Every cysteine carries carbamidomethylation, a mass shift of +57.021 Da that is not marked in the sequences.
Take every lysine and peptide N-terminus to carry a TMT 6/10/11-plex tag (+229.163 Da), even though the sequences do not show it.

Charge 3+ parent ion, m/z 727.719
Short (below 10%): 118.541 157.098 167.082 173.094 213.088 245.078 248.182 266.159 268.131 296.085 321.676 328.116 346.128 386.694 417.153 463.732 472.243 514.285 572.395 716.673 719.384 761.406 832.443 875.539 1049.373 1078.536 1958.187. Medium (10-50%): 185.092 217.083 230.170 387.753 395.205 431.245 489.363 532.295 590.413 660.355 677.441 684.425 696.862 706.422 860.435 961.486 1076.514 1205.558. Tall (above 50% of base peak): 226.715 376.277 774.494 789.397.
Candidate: SNTQEATDETTPSTLK - 0.99
Theoretical neutral mass: 2180.1214 Da | Cleavages seen: 14 of 15 | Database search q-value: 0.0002 | Neutral mass: 2180.135 Da | Stretches of unproven order: S1-N2
What each peak is:
376.277 y1 +K
489.363 y2 +L
590.413 y3 +T
677.441 y4 +S
774.494 y5 +P
387.753 y5^2
875.539 y6 +T
761.406 y12^2
431.245 b2 +SN
532.295 b3 +T
660.355 b4 +Q
789.397 b5 +E
860.435 b6 +A
961.486 b7 +T
1076.514 b8 +D
1205.558 b9 +E
572.395 y3-H2O
514.285 b3-H2O
832.443 a6
157.098 int PS-CO
167.082 int PS-H2O
173.094 int AT
185.092 int PS
217.083 int TD
245.078 int DE
328.116 int TDE-H2O
346.128 int TDE
230.170 whole tag

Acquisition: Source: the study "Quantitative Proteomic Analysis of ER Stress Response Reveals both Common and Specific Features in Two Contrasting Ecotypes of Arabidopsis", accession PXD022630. The sample analysed here came from Arabidopsis thaliana. The sample: material: whole seedlings. The peptides come from proteins digested with trypsin. Peptides were fragmented with HCD and the spectra were recorded on Q Exactive.